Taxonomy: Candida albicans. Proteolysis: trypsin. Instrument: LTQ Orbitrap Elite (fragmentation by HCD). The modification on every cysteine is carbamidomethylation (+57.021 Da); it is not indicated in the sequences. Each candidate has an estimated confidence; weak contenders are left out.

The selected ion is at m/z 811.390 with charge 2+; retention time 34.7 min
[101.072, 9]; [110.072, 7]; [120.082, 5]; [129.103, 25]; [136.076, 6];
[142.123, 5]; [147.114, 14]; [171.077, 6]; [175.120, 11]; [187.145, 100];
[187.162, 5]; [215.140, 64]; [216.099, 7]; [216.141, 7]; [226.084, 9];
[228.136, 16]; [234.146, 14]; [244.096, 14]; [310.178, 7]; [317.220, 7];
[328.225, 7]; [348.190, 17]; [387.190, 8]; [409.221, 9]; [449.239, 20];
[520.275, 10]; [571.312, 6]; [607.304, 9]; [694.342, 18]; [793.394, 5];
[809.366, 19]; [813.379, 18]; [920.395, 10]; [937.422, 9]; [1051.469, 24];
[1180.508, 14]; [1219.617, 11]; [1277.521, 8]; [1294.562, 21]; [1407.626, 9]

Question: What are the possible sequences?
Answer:
#1 TLLNENQDSSATNSK (99%)

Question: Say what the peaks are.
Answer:
| m/z | ion |
|---|---|
| 187.145 | a2 |
| 215.140 | b2 |
| 129.103 | y1-H2O |
| 1051.469 | y10 |
| 1294.562 | y12 |
| 449.239 | y4 |
| 809.366 | y8 |
| 694.342 | y7 |
| 348.190 | y3 |
| 228.136 | LN internal |
| 147.114 | y1 |
| 234.146 | y2 |
| 244.096 | NE internal |
| 1180.508 | y11 |
| 920.395 | y9-NH3 |
| 520.275 | y5 |
| 937.422 | y9 |
| 1407.626 | y13 |
| 607.304 | y6 |
| 226.084 | NE-H2O internal |
| 101.072 | immonium Q |
| 1277.521 | y12-NH3 |
| 216.099 | TN internal |
| 328.225 | b3 |
| 216.141 | b2 iso1 |
| 571.312 | b5 |

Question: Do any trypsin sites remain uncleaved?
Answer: None were missed.

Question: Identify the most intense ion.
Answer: The peak at m/z 187.145 is the ion a2, which here means the first 2 residues (TL), charge 1+, minus CO.

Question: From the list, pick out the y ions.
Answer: y1, y2, y3, y4, y5, y6, y7, y8, y9, y10, y11, y12 and y13.